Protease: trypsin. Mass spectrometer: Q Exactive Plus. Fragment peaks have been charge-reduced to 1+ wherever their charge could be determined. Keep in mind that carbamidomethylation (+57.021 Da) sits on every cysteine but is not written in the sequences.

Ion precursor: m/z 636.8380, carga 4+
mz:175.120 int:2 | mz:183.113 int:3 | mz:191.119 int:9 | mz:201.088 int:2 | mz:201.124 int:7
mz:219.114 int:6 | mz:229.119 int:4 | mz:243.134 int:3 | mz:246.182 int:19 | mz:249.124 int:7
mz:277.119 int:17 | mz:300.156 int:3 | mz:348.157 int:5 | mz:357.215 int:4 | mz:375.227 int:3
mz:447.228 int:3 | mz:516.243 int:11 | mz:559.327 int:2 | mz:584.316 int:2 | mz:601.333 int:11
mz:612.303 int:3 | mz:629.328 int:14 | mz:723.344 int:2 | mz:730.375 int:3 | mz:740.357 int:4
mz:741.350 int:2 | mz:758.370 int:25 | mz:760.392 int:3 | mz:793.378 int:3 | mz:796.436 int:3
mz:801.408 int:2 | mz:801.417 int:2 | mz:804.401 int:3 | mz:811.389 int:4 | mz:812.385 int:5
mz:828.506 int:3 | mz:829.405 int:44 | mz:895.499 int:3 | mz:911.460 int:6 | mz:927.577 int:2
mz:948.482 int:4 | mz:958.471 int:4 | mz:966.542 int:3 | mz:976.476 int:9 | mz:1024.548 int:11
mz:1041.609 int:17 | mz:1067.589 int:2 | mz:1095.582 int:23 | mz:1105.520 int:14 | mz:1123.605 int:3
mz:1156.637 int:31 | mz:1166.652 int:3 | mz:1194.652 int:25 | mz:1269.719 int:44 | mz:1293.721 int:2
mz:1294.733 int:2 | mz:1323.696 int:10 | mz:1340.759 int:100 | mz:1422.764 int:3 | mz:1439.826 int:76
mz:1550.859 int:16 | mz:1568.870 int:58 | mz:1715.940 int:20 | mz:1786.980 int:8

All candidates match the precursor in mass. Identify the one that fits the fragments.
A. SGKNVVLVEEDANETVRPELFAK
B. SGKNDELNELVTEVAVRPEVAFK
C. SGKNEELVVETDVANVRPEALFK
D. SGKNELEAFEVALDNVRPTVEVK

SGKNELEAFEVALDNVRPTVEVK, choice D. Totals of matched b and y ions: 2 for A, 1 for B, 4 for C and 16 for D.

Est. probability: 0.99
Identified fragments: 246.182 [y_2], 375.227 [y_3], 1041.609 [y_9], 1156.637 [y_10], 1269.719 [y_11], 1340.759 [y_12], 1439.826 [y_13], 1568.870 [y_14], 1715.940 [y_15], 1786.980 [y_16], 516.243 [b_5], 629.328 [b_6], 758.370 [b_7], 829.405 [b_8], 976.476 [b_9], 1105.520 [b_10], 357.215 [y_3-H2O], 1550.859 [y_14-H2O], 612.303 [b_6-NH3], 740.357 [b_7-H2O], 741.350 [b_7-NH3], 812.385 [b_8-NH3], 958.471 [b_9-H2O], 601.333 [a_6], 730.375 [a_7], 801.417 [a_8], 948.482 [a_9], 183.113 [internal TV-H2O], 191.119 [internal AF-CO], 201.088 [internal EA], 201.124 [internal TV], 219.114 [internal AF], 229.119 [internal EV], 243.134 [internal EL], 249.124 [internal FE-CO], 277.119 [internal FE], 300.156 [internal EVA], 348.157 [internal EAF], 447.228 [internal AFEV]